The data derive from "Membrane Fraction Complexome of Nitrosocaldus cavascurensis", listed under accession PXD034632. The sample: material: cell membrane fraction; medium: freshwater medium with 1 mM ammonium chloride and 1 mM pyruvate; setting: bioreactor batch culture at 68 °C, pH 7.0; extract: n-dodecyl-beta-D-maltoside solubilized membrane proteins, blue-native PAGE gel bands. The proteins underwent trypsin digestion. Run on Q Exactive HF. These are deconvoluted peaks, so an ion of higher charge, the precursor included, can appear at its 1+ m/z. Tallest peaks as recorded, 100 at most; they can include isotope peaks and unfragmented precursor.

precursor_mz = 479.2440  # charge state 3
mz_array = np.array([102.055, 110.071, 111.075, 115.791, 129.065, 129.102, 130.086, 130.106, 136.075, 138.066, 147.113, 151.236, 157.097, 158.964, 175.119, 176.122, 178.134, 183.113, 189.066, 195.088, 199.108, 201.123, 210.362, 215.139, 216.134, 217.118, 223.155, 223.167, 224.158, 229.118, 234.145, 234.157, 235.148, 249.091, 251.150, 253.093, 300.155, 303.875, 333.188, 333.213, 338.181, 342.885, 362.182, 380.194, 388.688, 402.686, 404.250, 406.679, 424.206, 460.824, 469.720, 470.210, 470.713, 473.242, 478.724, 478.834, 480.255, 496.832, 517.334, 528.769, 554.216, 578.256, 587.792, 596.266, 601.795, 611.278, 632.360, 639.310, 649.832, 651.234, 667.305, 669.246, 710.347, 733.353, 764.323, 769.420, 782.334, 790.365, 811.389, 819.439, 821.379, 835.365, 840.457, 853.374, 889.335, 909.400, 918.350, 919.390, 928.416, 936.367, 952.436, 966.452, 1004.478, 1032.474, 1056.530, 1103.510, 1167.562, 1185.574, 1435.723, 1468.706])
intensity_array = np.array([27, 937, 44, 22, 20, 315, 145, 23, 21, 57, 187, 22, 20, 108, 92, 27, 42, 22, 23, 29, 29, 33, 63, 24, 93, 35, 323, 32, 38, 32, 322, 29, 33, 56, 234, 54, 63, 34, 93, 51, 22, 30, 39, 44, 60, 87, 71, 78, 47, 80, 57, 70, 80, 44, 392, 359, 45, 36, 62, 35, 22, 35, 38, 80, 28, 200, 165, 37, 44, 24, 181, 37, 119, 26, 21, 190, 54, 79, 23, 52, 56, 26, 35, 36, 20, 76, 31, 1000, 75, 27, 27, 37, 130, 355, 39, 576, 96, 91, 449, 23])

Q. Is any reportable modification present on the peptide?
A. None to report.

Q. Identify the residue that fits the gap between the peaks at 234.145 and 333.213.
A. Observed 99.068, residue mass 99.068, matched to valine (V).

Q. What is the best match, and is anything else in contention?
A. HIESEAHDIAVSK (prob. 99%)

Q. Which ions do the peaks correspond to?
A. 147.113 (y1 +K); 234.145 (y2 +S); 333.213 (y3 +V); 404.250 (y4 +A); 517.334 (y5 +I); 632.360 (y6 +D); 769.420 (y7 +H); 840.457 (y8 +A); 1056.530 (y10 +SE); 528.769 (y10^2); 1185.574 (y11 +E); 649.832 (y12^2 +I); 251.150 (b2 +HI); 380.194 (b3 +E); 596.266 (b5 +SE); 667.305 (b6 +A); 402.686 (b7^2 +H); 919.390 (b8 +D); 1032.474 (b9 +I); 1103.510 (b10 +A); 601.795 (b11^2 +V); 129.102 (y1-18); 130.086 (y1-17); 216.134 (y2-18); 217.118 (y2-17); 1167.562 (y11-18); 362.182 (b3-18); 578.256 (b5-18); 223.155 (a2); 639.310 (a6); 1004.478 (a9); 473.242 (parent-18^3); 1435.723 (parent); 201.123 (int DI-28); 229.118 (int DI); 253.093 (int HD); 300.155 (int DIA); 102.055 (immonium E); 110.071 (immonium H); 111.075 (immonium H isotope); 130.106 (y1-18 isotope); 224.158 (a2 isotope); 235.148 (y2 isotope)

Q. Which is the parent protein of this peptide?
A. Uncharacterized protein (NCAV_0931, A0A2K5AR33), residues 388 to 400.

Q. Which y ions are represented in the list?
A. y1, y2, y3, y4, y5, y6, y7, y8, y10, y11 and y12.